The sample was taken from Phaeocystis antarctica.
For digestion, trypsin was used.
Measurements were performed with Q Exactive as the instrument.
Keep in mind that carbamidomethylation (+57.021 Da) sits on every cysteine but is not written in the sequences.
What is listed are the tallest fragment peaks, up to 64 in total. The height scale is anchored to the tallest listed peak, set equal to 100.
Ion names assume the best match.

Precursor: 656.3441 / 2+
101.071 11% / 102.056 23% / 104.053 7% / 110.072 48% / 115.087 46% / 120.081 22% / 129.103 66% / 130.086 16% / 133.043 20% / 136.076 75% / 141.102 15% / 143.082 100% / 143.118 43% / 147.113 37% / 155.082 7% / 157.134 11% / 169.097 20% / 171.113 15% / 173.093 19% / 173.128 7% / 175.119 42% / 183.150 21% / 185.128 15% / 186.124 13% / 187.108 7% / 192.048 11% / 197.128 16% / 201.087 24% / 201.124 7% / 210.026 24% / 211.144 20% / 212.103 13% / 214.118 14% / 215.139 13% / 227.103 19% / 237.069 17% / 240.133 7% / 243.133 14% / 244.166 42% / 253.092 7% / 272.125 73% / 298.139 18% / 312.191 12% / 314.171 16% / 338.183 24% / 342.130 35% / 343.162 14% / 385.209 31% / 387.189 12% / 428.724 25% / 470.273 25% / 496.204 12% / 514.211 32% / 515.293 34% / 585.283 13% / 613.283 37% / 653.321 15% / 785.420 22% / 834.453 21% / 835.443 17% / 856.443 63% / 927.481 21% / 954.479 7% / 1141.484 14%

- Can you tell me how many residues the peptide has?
  Number of residues: 13.

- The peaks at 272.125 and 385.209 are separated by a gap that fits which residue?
  Here the gap is 113.084, a match for leucine or isoleucine (L/I) with its residue mass of 113.084.

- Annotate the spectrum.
  y1 +K (147.113) | y2 +P (244.166) | y8 (856.443) | y8^2+ (428.724) | y9 +A (927.481) | b2 +AA (143.082) | b3 +E (272.125) | b4 +L (385.209) | y1-18 (129.103) | y1-17 (130.086) | a2 (115.087) | internal-APE (298.139) | internal-AEL (314.171) | internal-PED (342.130) | internal-DTAV (387.189) | internal-PEDTA (514.211) | internal-PEDTAV (613.283) | imm E (102.056)

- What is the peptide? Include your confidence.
  AAELAPEDTAVPK
Certainty: 0.99
Runners-up: none found

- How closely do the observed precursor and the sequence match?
  The error is +1.4 ppm relative to the theoretical m/z of 656.3432.